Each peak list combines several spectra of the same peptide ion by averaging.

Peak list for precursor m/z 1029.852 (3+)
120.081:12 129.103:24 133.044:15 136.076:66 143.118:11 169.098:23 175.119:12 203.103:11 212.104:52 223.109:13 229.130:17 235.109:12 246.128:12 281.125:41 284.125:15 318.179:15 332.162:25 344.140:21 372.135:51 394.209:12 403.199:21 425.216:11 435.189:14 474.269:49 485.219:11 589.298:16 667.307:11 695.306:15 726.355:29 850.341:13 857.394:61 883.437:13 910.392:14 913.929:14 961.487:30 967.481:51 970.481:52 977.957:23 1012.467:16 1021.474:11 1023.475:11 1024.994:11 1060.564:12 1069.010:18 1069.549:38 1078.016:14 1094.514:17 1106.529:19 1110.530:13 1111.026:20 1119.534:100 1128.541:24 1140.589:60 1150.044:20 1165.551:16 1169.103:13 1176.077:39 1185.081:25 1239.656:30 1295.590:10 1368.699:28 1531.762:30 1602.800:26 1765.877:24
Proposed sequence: VGYDFAVGNATVKPYLNLAALNEFSDGNK
Probability: 90%
Modified residues: none | Calculated monoisotopic mass: 3086.5349 Da | Share of listed intensity explained: 15% | Bonds covered: 8 of 28 | Residues the ladder does not order: V1-D4, F5-K13, P14-L18, N22-E23, F24-D26, G27-K29
Fragment ions: 318.179: y_3 | 667.307: y_6 | 910.392: y_8 | 1023.475: y_9 | 1094.514: y_10 | 1165.551: y_11 | 1765.877: y_16 | 883.437: y_16²⁺ | 435.189: b_4 | 129.103: a_2 | 120.081: imm F | 136.076: imm Y

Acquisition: The sample is from Escherichia coli. Precursor fragmentation: HCD.